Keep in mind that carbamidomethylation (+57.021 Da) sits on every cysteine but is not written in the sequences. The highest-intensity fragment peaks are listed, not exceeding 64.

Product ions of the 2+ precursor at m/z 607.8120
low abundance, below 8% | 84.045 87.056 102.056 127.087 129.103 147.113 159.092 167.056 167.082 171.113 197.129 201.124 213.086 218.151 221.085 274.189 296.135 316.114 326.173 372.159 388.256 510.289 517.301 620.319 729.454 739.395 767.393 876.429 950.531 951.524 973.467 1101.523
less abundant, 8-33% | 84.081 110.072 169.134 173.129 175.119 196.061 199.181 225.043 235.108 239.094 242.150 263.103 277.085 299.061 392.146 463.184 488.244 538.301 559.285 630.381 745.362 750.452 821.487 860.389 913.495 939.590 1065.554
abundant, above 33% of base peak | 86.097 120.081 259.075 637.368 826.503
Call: IGALDWAPESR [99%]
Molecular formula: C54H83N15O17
Calculated mass: 1213.6091 Da
Precursor mass error: +0.3 ppm
Backbone bonds with an ion: 8 of 10
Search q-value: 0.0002
Taxon: Pseudomonas aeruginosa
Measured neutral mass: 1213.609 Da
Ions assigned:
y1+ +R 175.119
y4+ +PES 488.244
y5+ +A 559.285
y6+ +W 745.362
y7+ +D 860.389
y8+ +L 973.467
y10+ +GA 1101.523
b2+ +IG 171.113
b3+ +A 242.150
immonium E-H2O 84.045
immonium L/I 86.097
immonium E 102.056
immonium W 159.092

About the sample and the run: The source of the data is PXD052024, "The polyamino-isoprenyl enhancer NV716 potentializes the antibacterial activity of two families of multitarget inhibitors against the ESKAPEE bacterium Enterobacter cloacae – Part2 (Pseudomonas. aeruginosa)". Material from Pseudomonas aeruginosa BWHPSA046 was analysed. Sample conditions: strain: PAO1; material: total cell lysate; extract: streptavidin enrichment of desthiobiotin-clicked proteins. Proteins were subjected to digestion with trypsin. Spectra from Q Exactive Plus. Charge deconvolution was applied to those fragments whose charge was readable.